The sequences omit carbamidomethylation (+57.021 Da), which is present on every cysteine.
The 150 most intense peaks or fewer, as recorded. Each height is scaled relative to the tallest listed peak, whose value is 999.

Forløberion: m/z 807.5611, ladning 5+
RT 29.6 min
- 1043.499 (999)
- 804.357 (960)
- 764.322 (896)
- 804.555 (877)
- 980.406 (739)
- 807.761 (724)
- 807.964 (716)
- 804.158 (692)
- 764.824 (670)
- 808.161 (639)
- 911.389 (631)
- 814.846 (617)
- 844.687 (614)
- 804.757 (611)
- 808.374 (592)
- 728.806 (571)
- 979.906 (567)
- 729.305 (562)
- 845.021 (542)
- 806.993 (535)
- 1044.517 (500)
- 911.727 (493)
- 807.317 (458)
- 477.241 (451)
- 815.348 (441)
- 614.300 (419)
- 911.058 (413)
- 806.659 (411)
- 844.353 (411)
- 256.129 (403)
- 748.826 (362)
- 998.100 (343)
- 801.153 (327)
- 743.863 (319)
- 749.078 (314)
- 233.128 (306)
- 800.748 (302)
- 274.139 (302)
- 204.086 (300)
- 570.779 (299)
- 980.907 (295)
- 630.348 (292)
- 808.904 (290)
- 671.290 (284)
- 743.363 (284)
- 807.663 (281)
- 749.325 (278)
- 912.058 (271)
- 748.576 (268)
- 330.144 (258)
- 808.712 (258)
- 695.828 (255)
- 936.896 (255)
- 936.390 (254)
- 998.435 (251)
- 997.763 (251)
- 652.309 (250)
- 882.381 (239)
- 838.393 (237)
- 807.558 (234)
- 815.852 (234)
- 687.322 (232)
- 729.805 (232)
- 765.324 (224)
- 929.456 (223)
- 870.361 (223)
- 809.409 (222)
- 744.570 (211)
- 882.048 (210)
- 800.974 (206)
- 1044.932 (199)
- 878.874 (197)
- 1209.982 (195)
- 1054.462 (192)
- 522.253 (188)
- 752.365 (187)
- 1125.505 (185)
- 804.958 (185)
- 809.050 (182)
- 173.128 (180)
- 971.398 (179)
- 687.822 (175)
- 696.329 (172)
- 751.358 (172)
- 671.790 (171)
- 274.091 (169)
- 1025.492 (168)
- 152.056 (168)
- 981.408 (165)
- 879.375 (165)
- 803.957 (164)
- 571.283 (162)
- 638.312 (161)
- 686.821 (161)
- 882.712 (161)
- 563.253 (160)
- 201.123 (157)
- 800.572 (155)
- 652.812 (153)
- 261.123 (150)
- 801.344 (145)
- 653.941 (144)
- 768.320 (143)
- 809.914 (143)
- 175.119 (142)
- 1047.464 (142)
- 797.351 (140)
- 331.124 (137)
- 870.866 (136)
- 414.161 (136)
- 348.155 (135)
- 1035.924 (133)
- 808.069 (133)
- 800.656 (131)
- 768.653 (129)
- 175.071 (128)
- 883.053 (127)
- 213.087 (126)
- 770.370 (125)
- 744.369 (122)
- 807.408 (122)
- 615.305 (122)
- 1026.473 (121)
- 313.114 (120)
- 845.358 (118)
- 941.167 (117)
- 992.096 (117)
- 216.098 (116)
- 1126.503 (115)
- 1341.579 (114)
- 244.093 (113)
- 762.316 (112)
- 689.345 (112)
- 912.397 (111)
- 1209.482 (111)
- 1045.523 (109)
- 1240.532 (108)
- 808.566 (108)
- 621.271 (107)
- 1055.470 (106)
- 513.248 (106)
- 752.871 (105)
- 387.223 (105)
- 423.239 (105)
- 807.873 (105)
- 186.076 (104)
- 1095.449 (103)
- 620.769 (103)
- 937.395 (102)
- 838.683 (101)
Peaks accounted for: y1 +R 175.119; y4 +STN 477.241; y5 +H 614.300; y6 +H 751.358; y7 +S 838.393; y9 +SE 1054.462; y10 +A 1125.505; y10++ 563.253; y11 +D 1240.532; y11++ 620.769; y12 +T 1341.579; y12++ 671.290; y13++ +D 728.806; y14++ +A 764.322; y15++ +T 814.846; y16++ +Q 878.874; y17++ +D 936.390; y18++ +S 979.906; y21+++ +NTE 768.320; y22++ +D 1209.482; y23+++ +L 844.353; y24+++ +L 882.048; y25+++ +S 911.058; y27+++ +PY 997.763; b2 +SS 175.071; b3 +V 274.139; b4 +L 387.223; b6 +KD 630.348; b9 +PDS 929.456; b10 +N 1043.499; b10++ 522.253; b11++ +P 570.779; b12++ +Y 652.309; b13++ +S 695.828; b14++ +L 752.365; y16-NH3++ 870.361; y18-NH3++ 971.398; b3-H2O 256.129; b10-H2O 1025.492; b10-NH3 1026.473; b10-H2O++ 513.248; b13-H2O++ 686.821; b14-H2O++ 743.363; parent-H2O^5 803.957; parent-NH3^5 804.158; parent^5 807.558; internal SL-CO 173.128; internal SL 201.123; internal DP 213.087; internal NT 216.098; internal PY-CO 233.128; internal DQ 244.093; internal PY 261.123; internal DNT-H2O 313.114; internal PYS-H2O 330.144; internal DNT 331.124; internal PYS 348.155; internal PDSN 414.161; internal PYSLLD 689.345; b11++ iso1 571.283; y5 iso1 615.305; y11++ iso1 621.271; b12++ iso1 652.812; y12++ iso1 671.790; b13-H2O++ iso1 687.322; b13-H2O++ iso2 687.822; b13++ iso1 696.329; y13++ iso1 729.305; y13++ iso2 729.805; b14-H2O++ iso1 743.863; b14-H2O++ iso2 744.369; b14++ iso1 752.871; y14++ iso1 764.824; y14++ iso2 765.324; y21+++ iso1 768.653; parent-NH3^5 iso1 804.357; parent-NH3^5 iso2 804.555; parent-NH3^5 iso3 804.757; parent^5 iso1 807.761; parent^5 iso2 807.964; parent^5 iso3 808.161; y15++ iso1 815.348; y15++ iso2 815.852; y23+++ iso1 844.687; y23+++ iso2 845.021; y23+++ iso3 845.358; y16-NH3++ iso1 870.866; y16++ iso1 879.375; y24+++ iso1 882.381; y24+++ iso2 882.712; y24+++ iso3 883.053; y25+++ iso1 911.389; y25+++ iso2 911.727; y25+++ iso3 912.058; y17++ iso1 936.896; y17++ iso2 937.395; y18++ iso1 980.406; y18++ iso2 980.907; y18++ iso3 981.408; y27+++ iso1 998.100; y27+++ iso2 998.435; y9 iso1 1055.470; y10 iso1 1126.503; y22++ iso1 1209.982
Peptide call: SSVLKDPDSNPYSLLDNTESDQTADTDASESHHSTNR
Confidence: confident
Formula: C163H253N49O71
Monoisotopic mass: 4032.7693 Da
Error: -0.0 ppm
Neutral mass: 4032.769 Da
Termini: one end was not made by the enzyme

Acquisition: Enzyme: trypsin. Peptide fragmentation: HCD.